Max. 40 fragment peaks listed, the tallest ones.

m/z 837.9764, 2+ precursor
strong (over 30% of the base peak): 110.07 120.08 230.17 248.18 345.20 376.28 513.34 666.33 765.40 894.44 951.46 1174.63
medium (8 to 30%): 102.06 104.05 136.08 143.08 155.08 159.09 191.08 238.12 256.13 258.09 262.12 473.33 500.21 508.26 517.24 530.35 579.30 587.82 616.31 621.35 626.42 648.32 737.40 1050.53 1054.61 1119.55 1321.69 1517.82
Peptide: [TMT6plex]-DYLPLVLGPTAMR (0.65)
Explained peaks:
y10	1054.61
b1 +[TMT6plex]-D	345.20
b2 +Y	508.26
b3 +L	621.35
imm M	104.05
imm Y	136.08
intact tag	230.17

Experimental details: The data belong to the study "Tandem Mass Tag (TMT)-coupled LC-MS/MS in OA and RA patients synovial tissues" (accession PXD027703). The sample comes from Homo sapiens. Sample conditions: run type: fraction series; material: synovial tissue; mixed groups: rheumatoid arthritis pools and osteoarthritis pools; extract: high pH reversed-phase peptide fraction. Protein cleavage by trypsin. For these measurements the instrument was Q Exactive and fragmentation was done by HCD.